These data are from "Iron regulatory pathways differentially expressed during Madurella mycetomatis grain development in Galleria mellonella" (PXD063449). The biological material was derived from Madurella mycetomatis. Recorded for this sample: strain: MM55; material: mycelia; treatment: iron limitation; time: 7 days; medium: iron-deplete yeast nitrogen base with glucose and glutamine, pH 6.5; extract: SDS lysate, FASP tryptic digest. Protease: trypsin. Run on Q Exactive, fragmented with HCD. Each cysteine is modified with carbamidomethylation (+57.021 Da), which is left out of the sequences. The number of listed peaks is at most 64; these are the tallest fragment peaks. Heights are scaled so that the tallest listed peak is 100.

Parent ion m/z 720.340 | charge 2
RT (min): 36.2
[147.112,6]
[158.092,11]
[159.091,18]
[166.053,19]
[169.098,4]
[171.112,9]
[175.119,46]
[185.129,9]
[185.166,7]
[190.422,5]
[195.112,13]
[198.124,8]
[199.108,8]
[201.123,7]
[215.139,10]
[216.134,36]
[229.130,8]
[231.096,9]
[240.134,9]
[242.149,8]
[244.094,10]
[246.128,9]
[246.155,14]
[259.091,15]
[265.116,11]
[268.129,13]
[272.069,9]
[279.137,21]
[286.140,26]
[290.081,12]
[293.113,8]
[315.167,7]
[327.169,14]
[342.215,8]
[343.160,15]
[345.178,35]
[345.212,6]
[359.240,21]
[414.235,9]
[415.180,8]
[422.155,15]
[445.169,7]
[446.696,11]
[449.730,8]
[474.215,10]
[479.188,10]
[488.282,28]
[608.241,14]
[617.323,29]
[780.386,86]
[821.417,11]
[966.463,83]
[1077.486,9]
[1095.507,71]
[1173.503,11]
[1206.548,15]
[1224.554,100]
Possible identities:
1. SKEEWYEEIAR | very strong, 99%
Molecular formula: C64H94N16O22; Explained intensity: 71%; From protein: Protein phosphatase 2C homolog 2 (MMYC01_210129, A0A175VP19); Organism: Madurella mycetomatis; Measured neutral mass: 1438.665 Da; Residues the ladder does not order: S1-K2
Peaks accounted for:
158.09 → y1-NH3
159.09 → W immonium
175.12 → y1
185.13 → internal IA
198.12 → b2-H2O
199.11 → b2-NH3
216.13 → b2
229.13 → y2-NH3
231.10 → internal EE-CO
246.16 → y2
259.09 → internal EE
265.12 → internal YE-CO
293.11 → internal YE
327.17 → b3-H2O
342.22 → y3-NH3
345.18 → b3
359.24 → y3
422.16 → internal YEE
445.17 → internal EEW
474.22 → b4
479.19 → internal EWY
488.28 → y4
617.32 → y5
780.39 → y6
966.46 → y7
1077.49 → y8-H2O
1095.51 → y8
1206.55 → y9-H2O
1224.55 → y9